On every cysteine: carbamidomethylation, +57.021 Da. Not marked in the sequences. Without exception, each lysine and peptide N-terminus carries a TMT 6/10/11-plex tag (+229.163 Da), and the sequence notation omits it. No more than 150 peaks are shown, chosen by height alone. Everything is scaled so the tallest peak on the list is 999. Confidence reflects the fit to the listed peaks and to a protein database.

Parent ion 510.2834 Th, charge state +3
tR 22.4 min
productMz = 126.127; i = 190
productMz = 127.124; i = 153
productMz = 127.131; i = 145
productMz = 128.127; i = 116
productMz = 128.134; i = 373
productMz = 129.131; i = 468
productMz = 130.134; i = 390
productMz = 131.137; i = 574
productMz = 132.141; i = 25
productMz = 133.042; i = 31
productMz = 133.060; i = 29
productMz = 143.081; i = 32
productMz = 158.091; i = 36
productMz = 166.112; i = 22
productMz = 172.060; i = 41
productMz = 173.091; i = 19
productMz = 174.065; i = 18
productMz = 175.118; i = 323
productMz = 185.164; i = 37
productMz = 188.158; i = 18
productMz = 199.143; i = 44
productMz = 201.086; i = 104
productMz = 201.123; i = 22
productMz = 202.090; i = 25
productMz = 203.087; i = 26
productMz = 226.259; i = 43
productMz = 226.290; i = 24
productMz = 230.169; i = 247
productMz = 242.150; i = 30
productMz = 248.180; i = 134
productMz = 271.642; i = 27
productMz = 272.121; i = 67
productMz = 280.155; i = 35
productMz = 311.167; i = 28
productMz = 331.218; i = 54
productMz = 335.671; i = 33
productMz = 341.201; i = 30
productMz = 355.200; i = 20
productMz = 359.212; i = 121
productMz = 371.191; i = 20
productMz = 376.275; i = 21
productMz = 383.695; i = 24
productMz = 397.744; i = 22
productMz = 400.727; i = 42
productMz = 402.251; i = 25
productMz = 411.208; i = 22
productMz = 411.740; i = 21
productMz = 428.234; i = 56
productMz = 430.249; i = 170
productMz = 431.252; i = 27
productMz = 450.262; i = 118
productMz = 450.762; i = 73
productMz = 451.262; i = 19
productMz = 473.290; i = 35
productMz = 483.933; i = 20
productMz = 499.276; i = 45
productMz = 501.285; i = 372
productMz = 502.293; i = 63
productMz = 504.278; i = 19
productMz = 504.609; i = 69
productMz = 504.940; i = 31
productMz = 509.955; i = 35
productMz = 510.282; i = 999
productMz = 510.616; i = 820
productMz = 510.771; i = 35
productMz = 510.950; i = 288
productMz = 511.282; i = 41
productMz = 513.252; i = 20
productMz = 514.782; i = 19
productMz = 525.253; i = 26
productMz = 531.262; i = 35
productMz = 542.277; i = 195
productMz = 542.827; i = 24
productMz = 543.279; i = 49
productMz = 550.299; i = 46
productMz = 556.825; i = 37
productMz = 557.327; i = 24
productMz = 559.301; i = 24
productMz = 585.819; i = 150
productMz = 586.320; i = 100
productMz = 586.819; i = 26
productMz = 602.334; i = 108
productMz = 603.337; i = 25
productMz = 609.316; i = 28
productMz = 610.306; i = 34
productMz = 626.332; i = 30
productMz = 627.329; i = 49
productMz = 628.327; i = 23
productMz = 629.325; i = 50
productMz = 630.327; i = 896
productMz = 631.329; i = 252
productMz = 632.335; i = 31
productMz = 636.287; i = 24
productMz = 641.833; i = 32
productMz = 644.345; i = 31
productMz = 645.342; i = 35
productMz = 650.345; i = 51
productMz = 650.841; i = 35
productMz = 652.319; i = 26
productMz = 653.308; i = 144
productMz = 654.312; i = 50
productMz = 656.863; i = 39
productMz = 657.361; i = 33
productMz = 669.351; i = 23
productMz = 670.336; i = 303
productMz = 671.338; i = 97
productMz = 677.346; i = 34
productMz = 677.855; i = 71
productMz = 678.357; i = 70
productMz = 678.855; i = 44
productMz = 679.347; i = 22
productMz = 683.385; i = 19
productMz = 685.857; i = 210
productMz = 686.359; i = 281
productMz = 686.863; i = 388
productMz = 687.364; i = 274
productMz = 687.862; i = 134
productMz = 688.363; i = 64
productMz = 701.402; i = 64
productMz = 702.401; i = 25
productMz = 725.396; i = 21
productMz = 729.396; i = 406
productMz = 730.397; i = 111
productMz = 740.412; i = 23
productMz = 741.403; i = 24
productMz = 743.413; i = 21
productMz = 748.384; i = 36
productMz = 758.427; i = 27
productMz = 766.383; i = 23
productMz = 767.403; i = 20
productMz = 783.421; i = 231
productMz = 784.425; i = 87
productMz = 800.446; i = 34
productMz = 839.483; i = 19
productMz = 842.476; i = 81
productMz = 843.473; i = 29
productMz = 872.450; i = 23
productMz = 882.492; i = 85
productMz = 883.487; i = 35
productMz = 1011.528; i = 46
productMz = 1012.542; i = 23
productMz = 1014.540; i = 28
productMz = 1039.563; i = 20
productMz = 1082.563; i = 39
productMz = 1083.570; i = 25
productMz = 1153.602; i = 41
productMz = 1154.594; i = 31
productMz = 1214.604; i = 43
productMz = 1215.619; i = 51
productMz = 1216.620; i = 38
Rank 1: EAAEVLQNNRR
Confidence in the match: 99%
Calculated monoisotopic mass: 1527.8320 Da
Precursor error: -2.4 ppm
Protein: NEDD8-conjugating enzyme Ubc12 (UBE2M, P61081)
Location: 148-158
Precursor neutral mass: 1527.828 Da
Order not shown by the fragments: none
Labelled peaks: reporter ion = 126.127 | reporter ion = 127.124 | reporter ion = 127.131 | reporter ion = 128.127 | reporter ion = 128.134 | reporter ion = 129.131 | reporter ion = 130.134 | reporter ion = 131.137 | reporter ion M+1 = 132.141 | int(AA) = 143.081 | y1-17 = 158.091 | y2^2+ = 166.112 | int(AE-28) = 173.091 | y1 = 175.118 | int(AE) = 201.086 | int(AE) M+1 = 202.090 | cleaved tag = 230.169 | int(LQ) = 242.150 | y4-17^2+ = 271.642 | int(AAE) = 272.121 | y4^2+ = 280.155 | y2 = 331.218 | y5-17^2+ = 335.671 | b1 = 359.212 | int(AAEV) = 371.191 | y6^2+ = 400.727 | a2 = 402.251 | y3-17 = 428.234 | b2 = 430.249 | b2 M+1 = 431.252 | y7^2+ = 450.262 | y7^2+ M+1 = 450.762 | y7^2+ M+2 = 451.262 | a3 = 473.290 | b3 = 501.285 | b3 M+1 = 502.293 | parent-18^3+ = 504.278 | parent-17^3+ = 504.609 | parent-17^3+ M+1 = 504.940 | parent^3+ = 510.282 | parent^3+ M+1 = 510.616 | parent^3+ M+2 = 510.950 | parent^3+ M+3 = 511.282 | int(QNNR) = 513.252 | y8^2+ = 514.782 | y4-17 = 542.277 | y4-17 M+1 = 543.279 | y9^2+ = 550.299 | y4 = 559.301 | y10^2+ = 585.819 | y10^2+ M+1 = 586.320 | y10^2+ M+2 = 586.819 | a4 = 602.334 | a4 M+1 = 603.337 | b4 = 630.327 | b4 M+1 = 631.329 | b4 M+2 = 632.335 | b10-17^2+ = 669.351 | y5-17 = 670.336 | y5-17 M+1 = 671.338 | a5 = 701.402 | a5 M+1 = 702.401 | b5 = 729.396 | b5 M+1 = 730.397 | y6-17 = 783.421 | y6-17 M+1 = 784.425 | y6 = 800.446 | b6 = 842.476 | b6 M+1 = 843.473 | y7-17 = 882.492 | y7-17 M+1 = 883.487 | y8-17 = 1011.528 | y9-17 = 1082.563 | y9-17 M+1 = 1083.570 | y10-17 = 1153.602

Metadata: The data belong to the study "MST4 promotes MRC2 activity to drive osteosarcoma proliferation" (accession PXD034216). The sample was taken from Homo sapiens. Digest: trypsin. The instrument was Orbitrap Fusion, and the fragmentation method was HCD.